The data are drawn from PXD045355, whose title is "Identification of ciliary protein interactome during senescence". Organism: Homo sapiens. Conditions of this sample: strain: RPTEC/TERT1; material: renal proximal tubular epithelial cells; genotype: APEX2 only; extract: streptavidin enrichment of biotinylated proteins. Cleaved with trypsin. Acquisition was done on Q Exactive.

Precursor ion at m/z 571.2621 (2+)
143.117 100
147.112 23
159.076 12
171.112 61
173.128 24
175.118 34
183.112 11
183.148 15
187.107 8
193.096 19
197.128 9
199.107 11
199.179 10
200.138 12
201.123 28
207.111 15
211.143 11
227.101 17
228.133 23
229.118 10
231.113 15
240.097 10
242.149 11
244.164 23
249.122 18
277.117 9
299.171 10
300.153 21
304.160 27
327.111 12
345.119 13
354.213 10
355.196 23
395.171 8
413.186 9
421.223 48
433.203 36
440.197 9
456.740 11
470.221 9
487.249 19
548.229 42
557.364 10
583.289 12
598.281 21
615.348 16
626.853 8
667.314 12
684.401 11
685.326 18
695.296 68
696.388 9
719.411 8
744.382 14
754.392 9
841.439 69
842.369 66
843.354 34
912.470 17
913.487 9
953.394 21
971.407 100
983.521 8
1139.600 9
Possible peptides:
#1 AVEFFDEER, 99%
Precursor error: +0.8 ppm | Share of listed intensity explained: 46% | Bonds covered: 7 of 8 | Organism: Homo sapiens | Precursor neutral mass: 1140.510 Da
Peak identities:
143.117 a2
971.407 y7
695.296 y5
842.369 y6
171.112 b2
548.229 y4
433.203 y3
175.118 y1
201.123 internal VE-CO
304.160 y2
953.394 y7-H2O
300.153 b3
249.122 internal EF-CO
229.118 internal VE
277.117 internal EF
Apparently also in the isolation window: C[+57.0215]PSILGGLAPEKDQPK/3 at m/z 570.63, with y1 147.112, y2 244.164, b3 345.119, y4 487.249, y5 615.348, b7 685.326, y6 744.382, y7 841.439, y8 912.470, y11 1139.600